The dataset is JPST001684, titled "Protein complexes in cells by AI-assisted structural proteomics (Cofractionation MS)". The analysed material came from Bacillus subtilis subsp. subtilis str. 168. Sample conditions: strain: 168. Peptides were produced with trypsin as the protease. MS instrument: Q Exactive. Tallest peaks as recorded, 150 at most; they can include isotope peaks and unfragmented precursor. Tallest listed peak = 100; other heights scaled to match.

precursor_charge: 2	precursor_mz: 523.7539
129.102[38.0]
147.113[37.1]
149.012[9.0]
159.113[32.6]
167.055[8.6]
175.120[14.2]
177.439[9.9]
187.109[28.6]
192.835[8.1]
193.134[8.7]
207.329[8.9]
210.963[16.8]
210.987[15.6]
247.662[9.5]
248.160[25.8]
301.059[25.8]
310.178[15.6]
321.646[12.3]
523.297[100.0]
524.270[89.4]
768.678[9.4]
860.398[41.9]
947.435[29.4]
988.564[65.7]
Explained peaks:
147.113	y(1) +K
310.178	y(2) +Y
860.398	y(8)
947.435	y(9) +S
187.109	b(2) +VS
129.102	y(1)-H2O
159.113	a(2)
Peptide candidates:
- VSSSSTSTYK, 90%
Mods: none; Formula: C43H71N11O19; Calculated mass: 1045.4928 Da; Protein: Probable peptidoglycan endopeptidase LytE (lytE, P54421); Location: 143-152; Taxon: Bacillus subtilis